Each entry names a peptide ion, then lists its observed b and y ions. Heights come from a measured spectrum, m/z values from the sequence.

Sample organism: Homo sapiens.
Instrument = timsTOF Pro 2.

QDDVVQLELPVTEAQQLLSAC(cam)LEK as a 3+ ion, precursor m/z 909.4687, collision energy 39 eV
1260.662/13 = y11
1040.526/51 = b9
933.507/59 = y8
927.442/60 = b8
843.940/36 = y15^2
820.423/11 = y7
745.880/37 = y13^2
707.339/37 = y6
630.834/100 = y11^2
620.307/66 = y5
557.257/55 = b5
458.188/42 = b4
389.239/54 = y3

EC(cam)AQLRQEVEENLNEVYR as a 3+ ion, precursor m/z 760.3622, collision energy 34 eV
1486.659/12 = b12
1393.659/24 = y11
1372.616/28 = b11
1264.617/50 = y10
1243.574/20 = b10
1165.548/40 = y9
1114.531/6 = b9
1075.518/68 = y17^2
1036.506/31 = y8
1015.463/67 = b8
995.503/74 = y16^2
971.452/40 = b16^2
959.984/100 = y15^2
921.918/30 = b15^2
907.463/53 = y7
895.955/60 = y14^2
886.420/37 = b7
857.397/57 = b14^2
839.413/41 = y13^2
800.375/55 = b13^2
793.420/75 = y6
761.363/78 = y12^2
758.361/64 = b6
743.833/69 = b12^2
697.333/25 = y11^2
686.812/41 = b11^2
680.336/71 = y5
622.290/93 = b10^2
602.260/49 = b5
583.278/49 = y9^2
566.293/45 = y4
557.769/50 = b9^2
518.757/65 = y8^2
508.235/36 = b8^2
489.176/51 = b4
443.714/70 = b7^2
437.251/43 = y3
361.118/36 = b3
340.672/63 = y5^2
338.182/54 = y2
290.081/98 = b2

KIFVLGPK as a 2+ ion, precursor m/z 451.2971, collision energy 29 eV
773.492/25 = y7
755.481/5 = b7
660.408/100 = y6
658.429/3 = b6
513.340/7 = y5
488.323/13 = b4
414.271/13 = y4
389.255/10 = b3
301.187/11 = y3
244.166/15 = y2
242.186/15 = b2

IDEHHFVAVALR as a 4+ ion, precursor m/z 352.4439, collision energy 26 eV
949.453/91 = b8
779.347/42 = b6
632.279/91 = b5
359.240/100 = y3
288.203/92 = y2

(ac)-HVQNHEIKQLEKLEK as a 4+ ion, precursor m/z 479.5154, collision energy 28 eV
1015.615/32 = y8
820.449/15 = b13^2
759.461/34 = y6
646.377/88 = y5
635.339/83 = b10^2
629.374/25 = y10^2
578.797/66 = b9^2
517.334/100 = y4
407.204/43 = b3
389.239/48 = y3
380.234/57 = y6^2